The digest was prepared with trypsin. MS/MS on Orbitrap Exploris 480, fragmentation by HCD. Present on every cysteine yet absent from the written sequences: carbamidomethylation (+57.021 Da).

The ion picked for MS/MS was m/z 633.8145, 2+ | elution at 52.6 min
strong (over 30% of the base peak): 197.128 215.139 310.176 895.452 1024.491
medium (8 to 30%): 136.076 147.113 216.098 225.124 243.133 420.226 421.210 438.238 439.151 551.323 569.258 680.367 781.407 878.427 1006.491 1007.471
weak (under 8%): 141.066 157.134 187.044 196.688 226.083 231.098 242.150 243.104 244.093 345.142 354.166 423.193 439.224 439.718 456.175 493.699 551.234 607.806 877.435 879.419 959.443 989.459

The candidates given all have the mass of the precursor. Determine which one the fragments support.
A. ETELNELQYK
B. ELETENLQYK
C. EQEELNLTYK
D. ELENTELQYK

Best fit: D
b and y ions with a match: 6 for A, 7 for B, 2 for C and 9 for D.

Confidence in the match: firm, 99%
Labelled peaks:
- 136.076: imm(Y)
- 147.113: y1
- 215.139: a2
- 216.098: int(NT)
- 225.124: b2-H2O
- 226.083: int(EN-H2O)
- 231.098: int(TE)
- 242.150: int(LQ)
- 243.133: b2
- 244.093: int(EN)
- 310.176: y2
- 345.142: int(ENT)
- 354.166: b3-H2O
- 420.226: y3-H2O
- 421.210: y3-NH3
- 438.238: y3
- 439.224: y7-H2O++
- 439.718: y7-NH3++
- 551.323: y4
- 569.258: b5-H2O
- 680.367: y5
- 781.407: y6
- 877.435: y7-H2O
- 878.427: y7-NH3
- 895.452: y7
- 1006.491: y8-H2O
- 1007.471: y8-NH3
- 1024.491: y8